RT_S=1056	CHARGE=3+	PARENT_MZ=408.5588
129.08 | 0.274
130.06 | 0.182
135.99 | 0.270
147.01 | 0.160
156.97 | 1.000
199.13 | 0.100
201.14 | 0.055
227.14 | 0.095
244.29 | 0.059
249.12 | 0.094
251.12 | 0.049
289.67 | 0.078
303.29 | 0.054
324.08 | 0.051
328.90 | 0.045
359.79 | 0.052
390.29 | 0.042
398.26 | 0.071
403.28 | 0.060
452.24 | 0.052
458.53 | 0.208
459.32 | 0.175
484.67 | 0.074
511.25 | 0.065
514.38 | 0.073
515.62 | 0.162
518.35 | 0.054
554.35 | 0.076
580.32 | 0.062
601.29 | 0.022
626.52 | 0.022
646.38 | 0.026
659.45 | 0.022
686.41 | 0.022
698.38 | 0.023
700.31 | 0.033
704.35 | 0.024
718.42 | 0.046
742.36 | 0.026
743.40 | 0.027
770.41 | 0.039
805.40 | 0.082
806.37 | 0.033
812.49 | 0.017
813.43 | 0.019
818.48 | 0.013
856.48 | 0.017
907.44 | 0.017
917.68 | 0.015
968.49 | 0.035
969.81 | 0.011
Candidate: AALYSSIKNEK, 99%
Mods: none
Elemental formula: C54H90N14O18
Precursor error: -1.0 ppm
Bonds covered: 6 of 10
Organism: Mus musculus
Measured neutral mass: 1222.655 Da
Stretches of unproven order: A1-L3, S6-I7, N9-E10
Annotated peaks:
- y1, 147.01
- y3, 390.29
- y4, 518.35
- y6, 718.42
- y6++, 359.79
- y7, 805.40
- y7++, 403.28
- y8, 968.49
- y8++, 484.67
- y1-H2O, 129.08
- imm. Y, 135.99
- y7 iso1, 806.37

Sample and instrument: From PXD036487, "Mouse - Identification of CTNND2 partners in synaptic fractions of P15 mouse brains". Source organism: Mus musculus. Brain subcellular fractionation gave CHAPS-solubilised synaptic membranes; co-IP used anti-CTNND2 or IgG cross-linked to protein G magnetic beads; on-bead trypsin/LysC digestion; C18 StageTip desalting; LC-MS/MS on an Orbitrap Fusion. Conditions of this sample: strain: Swiss; material: brain synaptic membrane fraction; time: postnatal day 15. Digestion protease: trypsin. Recorded with HCD fragmentation (instrument: Orbitrap Fusion). Fragment m/z values are accurate only to about 0.5.